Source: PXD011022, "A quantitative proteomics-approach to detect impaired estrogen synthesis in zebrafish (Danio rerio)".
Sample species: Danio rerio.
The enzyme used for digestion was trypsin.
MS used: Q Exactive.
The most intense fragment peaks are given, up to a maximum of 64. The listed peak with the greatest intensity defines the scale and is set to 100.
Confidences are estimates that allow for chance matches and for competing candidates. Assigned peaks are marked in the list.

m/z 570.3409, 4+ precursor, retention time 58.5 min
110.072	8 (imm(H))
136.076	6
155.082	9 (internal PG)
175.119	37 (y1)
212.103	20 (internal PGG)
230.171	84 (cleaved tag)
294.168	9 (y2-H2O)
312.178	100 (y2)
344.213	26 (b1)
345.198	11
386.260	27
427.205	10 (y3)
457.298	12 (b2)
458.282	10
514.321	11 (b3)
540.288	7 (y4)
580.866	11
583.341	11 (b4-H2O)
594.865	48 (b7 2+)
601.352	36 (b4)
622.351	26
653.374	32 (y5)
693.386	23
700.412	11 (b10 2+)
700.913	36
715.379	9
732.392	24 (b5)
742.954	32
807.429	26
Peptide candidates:
#1 (tmt)-NIGSMVK(tmt)PGGILIIDHR	99%
Elemental formula: C96[13C]8H178N26[15N]2O26S
Calculated mass: 2277.3397 Da
Explained intensity: 69%
Bond coverage: 12 of 16
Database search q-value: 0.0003
Protein's organism: Danio rerio
Observed mass: 2277.334 Da
Peptide ends: one end was not made by the enzyme
Order not fixed by the main ion series: V6-K7, P8-G10